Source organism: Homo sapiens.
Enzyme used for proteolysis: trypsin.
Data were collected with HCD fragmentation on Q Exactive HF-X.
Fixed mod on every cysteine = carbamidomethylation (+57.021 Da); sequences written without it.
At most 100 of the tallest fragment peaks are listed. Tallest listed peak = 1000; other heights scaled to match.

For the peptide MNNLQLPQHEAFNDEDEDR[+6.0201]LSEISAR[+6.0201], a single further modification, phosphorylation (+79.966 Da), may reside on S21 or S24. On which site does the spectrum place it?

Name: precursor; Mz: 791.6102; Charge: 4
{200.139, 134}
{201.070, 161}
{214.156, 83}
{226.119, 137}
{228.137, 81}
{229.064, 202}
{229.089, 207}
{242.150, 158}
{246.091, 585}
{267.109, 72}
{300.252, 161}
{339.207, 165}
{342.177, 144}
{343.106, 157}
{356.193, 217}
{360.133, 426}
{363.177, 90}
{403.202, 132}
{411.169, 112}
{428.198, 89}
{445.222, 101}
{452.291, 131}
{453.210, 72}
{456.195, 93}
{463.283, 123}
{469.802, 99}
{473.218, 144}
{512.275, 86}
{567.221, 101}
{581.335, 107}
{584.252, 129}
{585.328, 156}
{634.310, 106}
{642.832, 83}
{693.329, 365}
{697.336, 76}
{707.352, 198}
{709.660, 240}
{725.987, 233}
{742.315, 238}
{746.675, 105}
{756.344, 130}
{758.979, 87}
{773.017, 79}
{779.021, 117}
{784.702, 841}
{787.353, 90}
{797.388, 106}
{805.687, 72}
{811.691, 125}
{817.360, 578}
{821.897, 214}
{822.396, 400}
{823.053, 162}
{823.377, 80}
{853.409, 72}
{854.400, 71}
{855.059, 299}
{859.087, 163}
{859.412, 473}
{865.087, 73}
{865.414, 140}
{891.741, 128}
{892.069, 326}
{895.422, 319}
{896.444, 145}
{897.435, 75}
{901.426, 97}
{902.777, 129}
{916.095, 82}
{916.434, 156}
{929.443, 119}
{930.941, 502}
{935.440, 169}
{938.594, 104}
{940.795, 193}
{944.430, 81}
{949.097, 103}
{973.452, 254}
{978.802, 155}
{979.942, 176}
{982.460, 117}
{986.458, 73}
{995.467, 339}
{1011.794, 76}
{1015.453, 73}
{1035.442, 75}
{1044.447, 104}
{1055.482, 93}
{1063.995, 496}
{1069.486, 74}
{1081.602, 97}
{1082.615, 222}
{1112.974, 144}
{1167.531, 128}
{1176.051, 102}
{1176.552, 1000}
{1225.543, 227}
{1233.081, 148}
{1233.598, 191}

With the modification at S21, the peptide reads MNNLQLPQHEAFNDEDEDR[+6.0201]LS[+79.9663]EISAR[+6.0201]. Ion(s) y3 at 339.207, y4 at 452.291 and y5 at 581.335: match for S21, no match for S24.

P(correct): 0.99
Peak assignments: [(200.14, "int. NL-28"), (214.16, "int. LQ-28"), (226.12, "int. PQ"), (228.14, "int. NL"), (229.06, "b2-17"), (242.15, "int. LQ"), (246.09, "b2"), (267.11, "int. HE"), (339.21, "y3"), (342.18, "int. NNL"), (343.11, "b3-17"), (356.19, "int. NLQ"), (360.13, "b3"), (363.18, "int. PQH"), (445.22, "a4"), (452.29, "y4"), (456.20, "b4-17"), (463.28, "y8-98^2"), (473.22, "b4"), (512.28, "y8^2"), (581.34, "y5"), (584.25, "b5-17"), (585.33, "y10-98^2"), (634.31, "y10^2"), (642.83, "y11-98^2"), (697.34, "b6-17"), (707.35, "y12-98^2"), (742.32, "y18^3"), (756.34, "y12^2"), (787.35, "precursor-17^4"), (817.36, "y20^3"), (821.90, "y14-98^2"), (822.40, "y14-98^2 M+1"), (855.06, "y21^3"), (895.42, "y15-98^2"), (930.94, "y16-98^2"), (935.44, "y23^3"), (944.43, "y15^2"), (973.45, "y24^3"), (979.94, "y16^2"), (995.47, "y17-98^2"), (1035.44, "y17-18^2"), (1044.45, "y17^2"), (1064.00, "y18-98^2"), (1112.97, "y18^2"), (1176.55, "y20-98^2"), (1225.54, "y20^2"), (1233.08, "y21-98^2")]